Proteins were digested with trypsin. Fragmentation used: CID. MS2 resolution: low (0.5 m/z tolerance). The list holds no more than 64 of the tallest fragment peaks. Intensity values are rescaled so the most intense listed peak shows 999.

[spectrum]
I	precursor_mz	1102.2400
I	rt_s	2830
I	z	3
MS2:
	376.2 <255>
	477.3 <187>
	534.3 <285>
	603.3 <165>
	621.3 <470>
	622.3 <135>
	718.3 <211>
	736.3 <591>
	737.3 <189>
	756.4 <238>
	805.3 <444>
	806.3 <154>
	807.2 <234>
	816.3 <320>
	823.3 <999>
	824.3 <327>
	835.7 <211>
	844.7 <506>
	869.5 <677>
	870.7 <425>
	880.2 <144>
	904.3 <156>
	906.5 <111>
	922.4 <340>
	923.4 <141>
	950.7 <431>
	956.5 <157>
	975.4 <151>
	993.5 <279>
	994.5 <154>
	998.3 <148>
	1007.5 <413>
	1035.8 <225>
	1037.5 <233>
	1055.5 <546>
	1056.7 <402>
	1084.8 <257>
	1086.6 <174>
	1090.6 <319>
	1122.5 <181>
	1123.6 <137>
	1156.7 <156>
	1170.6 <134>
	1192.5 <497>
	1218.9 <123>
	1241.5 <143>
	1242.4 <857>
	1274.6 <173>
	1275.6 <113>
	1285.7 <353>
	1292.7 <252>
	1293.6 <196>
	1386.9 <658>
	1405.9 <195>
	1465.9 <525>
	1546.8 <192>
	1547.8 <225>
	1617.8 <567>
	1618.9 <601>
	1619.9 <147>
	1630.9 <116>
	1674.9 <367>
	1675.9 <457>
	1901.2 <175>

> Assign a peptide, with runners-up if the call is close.
[TMT6plex]-VGEAGLLSVDC[Carbamidomethyl]SEAGPGALGLEAVSDSGTK[TMT6plex] 0.99

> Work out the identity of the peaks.
823.3 → y6
869.5 → b7
1618.9 → b14 M+1
736.3 → y5
1617.8 → b14
1055.5 → b9
844.7 → y16^2
1192.5 → b23^2
621.3 → y4
805.3 → y6-H2O
950.7 → b18^2
1056.7 → b9 M+1
922.4 → y7
824.3 → y6 M+1
816.3 → y15^2
534.3 → y3
993.5 → y8
376.2 → y1
1292.7 → y11
756.4 → b6
1037.5 → b9-H2O
1035.8 → b20^2
1547.8 → b13 M+1
718.3 → y5-H2O
1293.6 → y11 M+1
1405.9 → b28-H2O^2 or y12
1546.8 → b13
737.3 → y5 M+1
477.3 → y2
1122.5 → y9
1274.6 → y11-H2O
603.3 → y4-H2O
956.5 → b8
1156.7 → b22^2
806.3 → y6-H2O M+1
994.5 → y8 M+1
975.4 → y8-H2O
880.2 → y17^2
1241.5 → b24^2
923.4 → y7 M+1
1123.6 → y9 M+1
622.3 → y4 M+1
1170.6 → b10
1218.9 → y23^2
1630.9 → y15

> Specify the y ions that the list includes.
y1, y2, y3, y4, y5, y6, y7, y8, y9, y11, y15, y16, y17 and y23.

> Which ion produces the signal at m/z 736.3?
The ion observed at m/z 736.3 is y5. It represents the last 5 residues (DSGTK), charge 1+.

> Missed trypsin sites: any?
Missed cleavages: none.